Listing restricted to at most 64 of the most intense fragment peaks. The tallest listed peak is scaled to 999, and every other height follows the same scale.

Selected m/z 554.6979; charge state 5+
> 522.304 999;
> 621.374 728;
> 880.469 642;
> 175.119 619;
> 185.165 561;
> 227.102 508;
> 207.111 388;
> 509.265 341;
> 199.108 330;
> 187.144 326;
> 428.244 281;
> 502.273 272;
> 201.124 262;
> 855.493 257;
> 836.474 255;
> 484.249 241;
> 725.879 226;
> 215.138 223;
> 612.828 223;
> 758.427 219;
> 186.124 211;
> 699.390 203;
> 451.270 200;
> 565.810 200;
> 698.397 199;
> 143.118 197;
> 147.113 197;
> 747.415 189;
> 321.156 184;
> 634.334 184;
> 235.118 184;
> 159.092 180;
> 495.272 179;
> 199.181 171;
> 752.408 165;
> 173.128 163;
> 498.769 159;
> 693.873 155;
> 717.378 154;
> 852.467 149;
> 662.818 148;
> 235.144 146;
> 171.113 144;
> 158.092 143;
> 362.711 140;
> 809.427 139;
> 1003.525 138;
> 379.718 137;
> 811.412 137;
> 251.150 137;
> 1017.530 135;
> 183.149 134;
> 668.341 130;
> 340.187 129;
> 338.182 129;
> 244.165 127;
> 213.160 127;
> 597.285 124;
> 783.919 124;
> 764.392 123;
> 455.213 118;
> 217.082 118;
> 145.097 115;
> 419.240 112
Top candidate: ATLRYFQHLLGKQEDNPHVALYR
Certainty: 99%
Other contenders: nothing close
Mods: none | Chemical formula: C126H193N37O34 | Mass error: +0.7 ppm | Intensity explained: 40% | Bond coverage: 11 of 22 | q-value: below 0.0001 | Protein match: Hypoxia up-regulated protein 1 (HYOU1, A0A9L0R567) | Position in protein: 104-126 | Organism: Equus caballus | Neutral mass: 2768.453 Da
Fragment annotation: 145.097 a2; 158.092 y1-NH3; 175.119 y1; 321.156 y2-NH3; 338.182 y2; 379.718 y6 2+; 428.244 y7 2+; 451.270 y3; 509.265 b8 2+; 522.304 y4; 565.810 b9 2+; 621.374 y5; 662.818 y11-NH3 2+; 752.408 b6; 758.427 y6; 811.412 y14-H2O 2+; 852.467 a7; 855.493 y7; 880.469 b7; 1017.530 b8

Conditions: Biological source: Equus caballus. Digestion enzyme: trypsin. Fragmentation method: HCD.